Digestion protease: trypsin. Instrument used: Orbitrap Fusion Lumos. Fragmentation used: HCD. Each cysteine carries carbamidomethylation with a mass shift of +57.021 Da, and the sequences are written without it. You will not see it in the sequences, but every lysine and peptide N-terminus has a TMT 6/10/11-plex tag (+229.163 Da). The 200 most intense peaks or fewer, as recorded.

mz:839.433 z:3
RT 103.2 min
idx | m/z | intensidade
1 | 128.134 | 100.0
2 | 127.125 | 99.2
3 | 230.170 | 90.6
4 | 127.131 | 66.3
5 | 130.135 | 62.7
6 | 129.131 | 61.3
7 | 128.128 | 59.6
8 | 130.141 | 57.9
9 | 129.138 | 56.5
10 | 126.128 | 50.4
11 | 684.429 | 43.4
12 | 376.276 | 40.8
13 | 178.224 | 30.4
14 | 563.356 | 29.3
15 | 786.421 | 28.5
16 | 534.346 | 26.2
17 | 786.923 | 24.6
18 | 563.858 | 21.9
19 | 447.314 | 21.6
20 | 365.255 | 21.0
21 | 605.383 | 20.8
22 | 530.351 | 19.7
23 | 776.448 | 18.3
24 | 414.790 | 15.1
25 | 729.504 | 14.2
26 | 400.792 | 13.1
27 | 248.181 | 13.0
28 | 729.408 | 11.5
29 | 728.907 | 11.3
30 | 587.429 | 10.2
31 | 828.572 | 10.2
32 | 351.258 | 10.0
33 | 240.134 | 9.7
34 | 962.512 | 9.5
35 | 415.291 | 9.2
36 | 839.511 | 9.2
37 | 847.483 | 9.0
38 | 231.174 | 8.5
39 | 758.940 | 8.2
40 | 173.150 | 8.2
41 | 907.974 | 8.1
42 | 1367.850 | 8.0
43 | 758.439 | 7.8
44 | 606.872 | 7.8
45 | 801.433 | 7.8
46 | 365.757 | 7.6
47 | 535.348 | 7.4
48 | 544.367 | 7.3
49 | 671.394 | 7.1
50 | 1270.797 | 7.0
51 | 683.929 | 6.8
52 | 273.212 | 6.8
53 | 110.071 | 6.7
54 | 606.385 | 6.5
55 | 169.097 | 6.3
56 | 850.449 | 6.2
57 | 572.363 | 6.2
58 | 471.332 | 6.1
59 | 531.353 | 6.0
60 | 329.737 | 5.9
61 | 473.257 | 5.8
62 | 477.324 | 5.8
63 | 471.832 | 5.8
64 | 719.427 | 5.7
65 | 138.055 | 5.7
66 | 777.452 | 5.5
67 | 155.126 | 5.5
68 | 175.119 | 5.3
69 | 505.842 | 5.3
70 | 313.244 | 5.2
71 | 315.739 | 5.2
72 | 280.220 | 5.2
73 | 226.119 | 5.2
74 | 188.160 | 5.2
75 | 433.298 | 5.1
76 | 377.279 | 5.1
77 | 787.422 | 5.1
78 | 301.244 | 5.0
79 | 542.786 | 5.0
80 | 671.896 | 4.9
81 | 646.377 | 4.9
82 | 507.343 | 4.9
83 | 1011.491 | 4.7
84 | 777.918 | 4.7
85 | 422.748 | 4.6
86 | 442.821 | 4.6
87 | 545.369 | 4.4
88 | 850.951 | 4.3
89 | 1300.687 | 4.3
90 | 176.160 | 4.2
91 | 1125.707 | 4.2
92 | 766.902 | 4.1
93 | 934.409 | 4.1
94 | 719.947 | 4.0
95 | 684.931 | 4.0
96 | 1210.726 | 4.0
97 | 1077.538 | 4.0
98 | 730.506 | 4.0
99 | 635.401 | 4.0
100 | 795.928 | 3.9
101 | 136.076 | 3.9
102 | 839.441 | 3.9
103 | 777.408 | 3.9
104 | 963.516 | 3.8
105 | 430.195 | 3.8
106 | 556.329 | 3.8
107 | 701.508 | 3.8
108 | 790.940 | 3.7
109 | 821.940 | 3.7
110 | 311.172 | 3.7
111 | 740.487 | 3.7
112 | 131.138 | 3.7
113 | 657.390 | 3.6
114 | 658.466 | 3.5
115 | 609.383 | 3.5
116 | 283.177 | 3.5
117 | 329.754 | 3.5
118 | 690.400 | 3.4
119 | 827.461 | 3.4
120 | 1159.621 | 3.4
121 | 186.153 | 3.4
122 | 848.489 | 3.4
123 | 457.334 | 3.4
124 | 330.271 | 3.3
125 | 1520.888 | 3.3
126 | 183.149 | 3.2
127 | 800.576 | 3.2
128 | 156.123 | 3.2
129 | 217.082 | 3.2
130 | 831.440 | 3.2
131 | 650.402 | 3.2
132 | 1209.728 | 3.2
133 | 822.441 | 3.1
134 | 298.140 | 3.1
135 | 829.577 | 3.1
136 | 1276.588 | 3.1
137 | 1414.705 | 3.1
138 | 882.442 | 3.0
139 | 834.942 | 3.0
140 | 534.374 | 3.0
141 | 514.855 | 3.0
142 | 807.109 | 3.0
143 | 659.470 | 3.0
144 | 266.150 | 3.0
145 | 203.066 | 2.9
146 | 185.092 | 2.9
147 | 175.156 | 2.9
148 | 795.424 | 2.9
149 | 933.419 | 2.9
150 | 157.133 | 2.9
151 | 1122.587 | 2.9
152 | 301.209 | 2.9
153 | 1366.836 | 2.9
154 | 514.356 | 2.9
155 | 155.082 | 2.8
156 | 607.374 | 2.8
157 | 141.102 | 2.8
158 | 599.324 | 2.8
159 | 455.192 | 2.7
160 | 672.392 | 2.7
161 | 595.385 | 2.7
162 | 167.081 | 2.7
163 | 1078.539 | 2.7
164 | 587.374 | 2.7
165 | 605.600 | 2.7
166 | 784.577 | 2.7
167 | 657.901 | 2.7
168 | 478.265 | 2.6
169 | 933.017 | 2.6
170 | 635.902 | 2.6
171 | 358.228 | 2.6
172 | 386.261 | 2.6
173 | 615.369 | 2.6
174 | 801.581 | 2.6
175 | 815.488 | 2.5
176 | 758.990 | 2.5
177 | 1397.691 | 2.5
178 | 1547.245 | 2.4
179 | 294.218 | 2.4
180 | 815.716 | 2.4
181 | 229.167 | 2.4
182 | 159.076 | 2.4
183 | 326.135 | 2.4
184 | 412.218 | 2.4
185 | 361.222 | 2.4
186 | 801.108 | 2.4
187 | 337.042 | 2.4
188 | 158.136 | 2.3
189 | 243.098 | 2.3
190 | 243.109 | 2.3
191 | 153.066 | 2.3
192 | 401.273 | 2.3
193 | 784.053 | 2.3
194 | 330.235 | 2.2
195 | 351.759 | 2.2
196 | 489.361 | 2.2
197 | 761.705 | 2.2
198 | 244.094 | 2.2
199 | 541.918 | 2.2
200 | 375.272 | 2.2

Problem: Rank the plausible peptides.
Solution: KAAVLS[Phospho]DSEDDAGNASAK
Chance of being right: 98%

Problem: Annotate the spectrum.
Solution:
376.276: y1
447.314: y2
534.346: y3
605.383: y4
719.427: y5
776.448: y6
847.483: y7
962.512: y8
1077.538: y9
587.429: b1
294.218: b1(2+)
658.466: b2
329.737: b2(2+)
729.504: b3
365.255: b3(2+)
828.572: b4
414.790: b4(2+)
471.332: b5(2+)
587.374: y4-H2O
758.439: y6-H2O
1276.588: y11-NH3
505.842: b6-H3PO4(2+)
1125.707: b7-H3PO4
563.356: b7-H3PO4(2+)
606.872: b8-H3PO4(2+)
671.394: b9-H3PO4(2+)
728.907: b10-H3PO4(2+)
786.421: b11-H3PO4(2+)
821.940: b12-H3PO4(2+)
850.449: b13-H3PO4(2+)
701.508: a3
800.576: a4
243.109: internal-AGN
244.094: internal-DAG
230.170: intact tag
126.128: tag reporter
127.125: tag reporter
127.131: tag reporter
128.128: tag reporter
128.134: tag reporter
129.131: tag reporter
129.138: tag reporter
130.135: tag reporter
130.141: tag reporter
131.138: tag reporter
231.174: intact tag+i
330.235: b2(2+)+i
365.757: b3(2+)+i
377.279: y1+i
415.291: b4(2+)+i
471.832: b5(2+)+i
535.348: y3+i
563.858: b7-H3PO4(2+)+i
606.385: y4+i
607.374: b8-H3PO4(2+)+i
659.470: b2+i
671.896: b9-H3PO4(2+)+i
672.392: b9-H3PO4(2+)+2i
729.408: b10-H3PO4(2+)+i
730.506: b3+i
777.452: y6+i
786.923: b11-H3PO4(2+)+i
787.422: b11-H3PO4(2+)+2i
801.581: a4+i
822.441: b12-H3PO4(2+)+i
829.577: b4+i
848.489: y7+i
850.951: b13-H3PO4(2+)+i
963.516: y8+i
1078.539: y9+i